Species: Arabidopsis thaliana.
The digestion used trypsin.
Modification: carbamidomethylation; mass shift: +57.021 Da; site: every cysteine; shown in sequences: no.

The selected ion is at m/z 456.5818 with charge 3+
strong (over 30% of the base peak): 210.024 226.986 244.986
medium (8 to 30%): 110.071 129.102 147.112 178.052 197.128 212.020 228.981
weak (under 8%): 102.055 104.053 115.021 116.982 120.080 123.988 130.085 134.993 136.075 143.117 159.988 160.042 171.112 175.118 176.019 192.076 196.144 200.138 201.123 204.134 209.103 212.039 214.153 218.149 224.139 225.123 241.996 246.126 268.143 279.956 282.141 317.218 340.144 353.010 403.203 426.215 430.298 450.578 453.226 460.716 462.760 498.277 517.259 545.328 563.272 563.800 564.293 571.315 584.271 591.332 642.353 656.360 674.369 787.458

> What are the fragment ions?
y1+ 147.112; y2+ 218.149; y3+ 317.218; y4+ 430.298; y5+ 545.328; y6+ 674.369; y7+ 787.458; y8++ 462.760; y9++ 498.277; y10++ 563.800; y1-H2O+ 129.102; y1-NH3+ 130.085; y2-H2O+ 200.138; y2-NH3+ 201.123; y6-H2O+ 656.360; b2-H2O+ 224.139; b2-NH3+ 225.123; b4-H2O+ 426.215; b5-H2O+ 563.272; b5-H2O++ 282.141; b7-H2O++ 403.203; b8-H2O++ 460.716; b9-H2O++ 517.259; a2+ 214.153; precursor-H2O+++ 450.578; int MAH 340.144; int LMAH 453.226; immonium E 102.055; immonium M 104.053; immonium H 110.071

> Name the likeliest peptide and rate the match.
1) QLMAHLEN[+0.9840]LVAK: 99%

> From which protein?
UTP:RNA uridylyltransferase 1 (URT1, O64642), residues 457 to 468 (not unique: other genes encoding it, 3).